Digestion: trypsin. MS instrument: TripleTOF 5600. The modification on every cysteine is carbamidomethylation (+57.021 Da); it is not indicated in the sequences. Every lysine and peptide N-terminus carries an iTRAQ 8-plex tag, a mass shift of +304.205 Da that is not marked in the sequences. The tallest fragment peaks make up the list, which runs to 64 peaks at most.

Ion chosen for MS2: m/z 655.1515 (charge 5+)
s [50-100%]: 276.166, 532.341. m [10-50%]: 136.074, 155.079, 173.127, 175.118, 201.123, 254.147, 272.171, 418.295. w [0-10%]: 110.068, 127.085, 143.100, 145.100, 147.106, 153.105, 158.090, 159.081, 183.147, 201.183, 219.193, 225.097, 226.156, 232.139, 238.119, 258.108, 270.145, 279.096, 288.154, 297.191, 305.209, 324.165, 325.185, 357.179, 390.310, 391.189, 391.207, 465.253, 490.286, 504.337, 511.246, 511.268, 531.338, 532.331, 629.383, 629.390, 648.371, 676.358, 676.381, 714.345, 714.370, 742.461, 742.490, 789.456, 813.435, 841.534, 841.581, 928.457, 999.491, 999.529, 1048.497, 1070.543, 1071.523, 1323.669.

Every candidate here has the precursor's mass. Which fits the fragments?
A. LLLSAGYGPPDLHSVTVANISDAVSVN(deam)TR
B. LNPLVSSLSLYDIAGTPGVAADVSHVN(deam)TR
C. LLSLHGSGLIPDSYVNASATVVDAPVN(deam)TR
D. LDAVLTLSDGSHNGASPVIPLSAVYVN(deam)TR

Answer: B
b and y ions with a match: 5 for A, 14 for B, 4 for C and 4 for D.

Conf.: very high
Fragment matches:
* 110.068 = imm H
* 136.074 = imm Y
* 158.090 = y1-NH3
* 173.127 = SL-CO internal
* 175.118 = y1
* 201.123 = SL internal
* 225.097 = SH internal
* 258.108 = AAD internal
* 270.145 = SSL-H2O internal
* 276.166 = y2
* 279.096 = YD internal
* 288.154 = SSL internal
* 324.165 = VSH internal
* 325.185 = NPL internal
* 357.179 = DIAG internal
* 391.189 = y3
* 418.295 = b1
* 504.337 = a2
* 532.341 = b2
* 629.390 = b3
* 714.345 = y6
* 742.490 = b4
* 813.435 = y7
* 841.534 = b5
* 928.457 = y8
* 999.491 = y9
* 1070.543 = y10
* 1323.669 = y13